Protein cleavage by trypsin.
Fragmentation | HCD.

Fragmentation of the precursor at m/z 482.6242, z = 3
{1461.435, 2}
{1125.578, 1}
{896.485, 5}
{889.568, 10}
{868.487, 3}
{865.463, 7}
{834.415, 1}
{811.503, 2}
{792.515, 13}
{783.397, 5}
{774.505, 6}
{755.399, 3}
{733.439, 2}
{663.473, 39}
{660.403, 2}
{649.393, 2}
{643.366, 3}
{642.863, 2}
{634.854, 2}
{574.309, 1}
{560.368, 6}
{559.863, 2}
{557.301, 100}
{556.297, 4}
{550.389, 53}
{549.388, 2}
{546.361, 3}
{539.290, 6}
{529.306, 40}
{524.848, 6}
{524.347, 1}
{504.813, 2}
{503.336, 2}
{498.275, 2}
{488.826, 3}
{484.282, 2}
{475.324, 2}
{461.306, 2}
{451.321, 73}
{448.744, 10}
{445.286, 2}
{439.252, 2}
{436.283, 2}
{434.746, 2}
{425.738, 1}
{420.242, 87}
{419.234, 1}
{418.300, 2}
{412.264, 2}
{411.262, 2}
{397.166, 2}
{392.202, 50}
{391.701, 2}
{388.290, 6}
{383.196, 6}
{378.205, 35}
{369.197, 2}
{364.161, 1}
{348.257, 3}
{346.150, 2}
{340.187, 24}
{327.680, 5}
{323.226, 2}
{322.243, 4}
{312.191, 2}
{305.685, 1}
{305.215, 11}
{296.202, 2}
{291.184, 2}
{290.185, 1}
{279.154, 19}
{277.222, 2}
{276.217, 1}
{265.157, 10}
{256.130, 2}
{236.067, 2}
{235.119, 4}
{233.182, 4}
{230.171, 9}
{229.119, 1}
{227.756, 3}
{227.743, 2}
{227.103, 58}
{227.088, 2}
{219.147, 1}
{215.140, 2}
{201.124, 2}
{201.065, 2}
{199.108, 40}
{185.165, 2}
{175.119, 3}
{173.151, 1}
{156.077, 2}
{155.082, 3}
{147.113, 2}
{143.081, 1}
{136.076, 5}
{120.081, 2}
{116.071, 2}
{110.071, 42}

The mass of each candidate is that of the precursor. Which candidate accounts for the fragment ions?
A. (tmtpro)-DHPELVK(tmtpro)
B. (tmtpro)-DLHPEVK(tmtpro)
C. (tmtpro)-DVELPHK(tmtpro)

A - (tmtpro)-DHPELVK(tmtpro). The matched b and y ions number 15 for A, 6 for B and 3 for C.

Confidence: 99%
Fragment ions: 110.071: imm. H | 199.108: internal PE-CO | 227.103: internal PE | 235.119: internal HP | 279.154: b2++ | 305.215: tag ion | 327.680: b3++ | 340.187: internal PEL | 346.150: internal HPE-H2O | 364.161: internal HPE | 383.196: b4-H2O++ | 392.202: b4++ | 420.242: b1 | 436.283: y5-H2O++ | 439.252: internal PELV | 445.286: y5++ | 448.744: b5++ | 451.321: y1 | 498.275: b6++ | 504.813: y6-H2O++ | 529.306: a2 | 539.290: b2-H2O | 550.389: y2 | 557.301: b2 | 663.473: y3 | 755.399: a4 | 774.505: y4-H2O | 783.397: b4 | 792.515: y4 | 868.487: a5 | 889.568: y5 | 896.485: b5